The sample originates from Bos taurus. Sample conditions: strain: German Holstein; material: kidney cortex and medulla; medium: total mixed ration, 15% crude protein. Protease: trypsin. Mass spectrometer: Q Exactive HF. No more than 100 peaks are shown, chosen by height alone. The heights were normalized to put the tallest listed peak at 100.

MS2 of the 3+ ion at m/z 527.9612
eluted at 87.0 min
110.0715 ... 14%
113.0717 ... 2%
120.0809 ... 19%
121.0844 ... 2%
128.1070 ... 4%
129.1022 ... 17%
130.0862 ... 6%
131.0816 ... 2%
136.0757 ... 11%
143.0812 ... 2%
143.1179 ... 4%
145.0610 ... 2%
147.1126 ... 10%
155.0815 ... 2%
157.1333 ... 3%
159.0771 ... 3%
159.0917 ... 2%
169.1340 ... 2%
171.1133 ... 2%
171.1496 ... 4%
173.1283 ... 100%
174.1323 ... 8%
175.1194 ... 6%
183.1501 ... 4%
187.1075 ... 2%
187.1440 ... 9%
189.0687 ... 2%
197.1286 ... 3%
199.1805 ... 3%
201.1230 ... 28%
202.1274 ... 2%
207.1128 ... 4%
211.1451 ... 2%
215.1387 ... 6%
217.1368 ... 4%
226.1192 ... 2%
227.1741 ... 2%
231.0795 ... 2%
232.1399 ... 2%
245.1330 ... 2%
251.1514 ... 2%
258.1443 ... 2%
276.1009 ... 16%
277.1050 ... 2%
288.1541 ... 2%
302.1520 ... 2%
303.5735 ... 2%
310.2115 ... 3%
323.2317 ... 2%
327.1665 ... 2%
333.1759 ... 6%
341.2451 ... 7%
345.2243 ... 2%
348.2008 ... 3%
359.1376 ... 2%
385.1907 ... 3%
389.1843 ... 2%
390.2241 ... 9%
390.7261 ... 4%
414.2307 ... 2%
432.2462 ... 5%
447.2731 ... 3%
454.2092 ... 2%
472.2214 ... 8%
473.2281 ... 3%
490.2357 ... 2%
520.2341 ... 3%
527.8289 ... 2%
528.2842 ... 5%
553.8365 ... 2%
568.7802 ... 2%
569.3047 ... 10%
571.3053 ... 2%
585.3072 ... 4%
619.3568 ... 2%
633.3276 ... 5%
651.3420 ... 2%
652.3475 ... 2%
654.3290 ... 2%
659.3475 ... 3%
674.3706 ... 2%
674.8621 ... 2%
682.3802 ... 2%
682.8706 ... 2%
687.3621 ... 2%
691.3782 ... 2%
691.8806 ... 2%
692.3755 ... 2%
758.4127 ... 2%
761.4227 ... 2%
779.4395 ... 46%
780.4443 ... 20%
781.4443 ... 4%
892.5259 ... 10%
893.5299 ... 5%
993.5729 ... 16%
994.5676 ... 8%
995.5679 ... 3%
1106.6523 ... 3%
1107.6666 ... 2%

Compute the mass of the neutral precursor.
It is 1580.862 Da, since (m/z − 1.00728) × 3 gives that value.

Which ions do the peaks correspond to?
147.1126 y_1, 333.1759 y_3, 432.2462 y_4, 569.3047 y_5, 682.3802 y_6, 779.4395 y_7, 390.2241 y_7^2, 892.5259 y_8, 993.5729 y_9, 1106.6523 y_10, 553.8365 y_10^2, 619.3568 y_11^2, 691.3782 y_13^2, 201.1230 b_2, 288.1541 b_3, 129.1022 y_1-H2O, 130.0862 y_1-NH3, 258.1443 y_2-H2O, 414.2307 y_4-H2O, 761.4227 y_7-H2O, 682.8706 y_13-NH3^2, 327.1665 b_4-H2O, 173.1283 a_2, 145.0610 internal SG, 183.1501 internal LP-CO, 187.1440 internal LT-CO, 189.0687 internal GM, 197.1286 internal LT-H2O, 211.1451 internal LP, 215.1387 internal LT, 217.1368 internal ML-CO, 245.1330 internal ML, 251.1514 internal LH, 276.1009 internal SGM, 302.1520 internal GML, 348.2008 internal PLH, 389.1843 internal LSGM, 447.2731 internal PLHV, 110.0715 immonium H, 174.1323 a_2 M+1, 202.1274 b_2 M+1, 277.1050 internal SGM M+1, 390.7261 y_7^2 M+1, 691.8806 y_13^2 M+1, 780.4443 y_7 M+1, 781.4443 y_7 M+2, 893.5299 y_8 M+1, 994.5676 y_9 M+1, 995.5679 y_9 M+2

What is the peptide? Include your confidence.
SLSGMLTLPLHVGEK 0.99